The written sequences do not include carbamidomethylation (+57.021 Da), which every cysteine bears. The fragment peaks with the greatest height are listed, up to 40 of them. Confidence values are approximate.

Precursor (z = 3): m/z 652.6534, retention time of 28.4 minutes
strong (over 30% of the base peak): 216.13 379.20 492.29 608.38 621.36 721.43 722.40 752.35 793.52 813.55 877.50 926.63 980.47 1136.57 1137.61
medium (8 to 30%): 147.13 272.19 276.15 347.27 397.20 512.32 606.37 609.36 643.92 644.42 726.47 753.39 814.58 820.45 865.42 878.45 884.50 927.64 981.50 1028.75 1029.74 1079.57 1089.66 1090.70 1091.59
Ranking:
* HAVQGDIVGVDLMESEEK | firm
Formula: C82H134N22O31S
Monoisotopic mass: 1954.9306 Da
Precursor error: +4.0 ppm
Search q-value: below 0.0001
From protein: Lysine biosynthesis enzyme LysX (Nmar_1295, A9A1L2)
Organism: Nitrosopumilus maritimus
Annotated peaks: 147.13 y1, 276.15 y2, 492.29 y4, 621.36 y5, 752.35 y6, 865.42 y7, 980.47 y8, 1079.57 y9, 1136.57 y10, 608.38 b6, 721.43 b7, 820.45 b8, 877.50 b9, 1091.59 b11, 609.36 b6 iso1, 722.40 b7 iso1, 753.39 y6 iso1, 878.45 b9 iso1, 981.50 y8 iso1, 1137.61 y10 iso1

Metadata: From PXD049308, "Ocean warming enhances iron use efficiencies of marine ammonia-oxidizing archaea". The sample was prepared from Nitrosopumilus maritimus SCM1. Conditions of this sample: strain: SCM1; material: whole cells; medium: trace metal clean medium with 1 mM ammonia. The protease here was trypsin. These spectra were measured on Orbitrap Fusion. Fragment masses are of low resolution, good to about 0.5 m/z.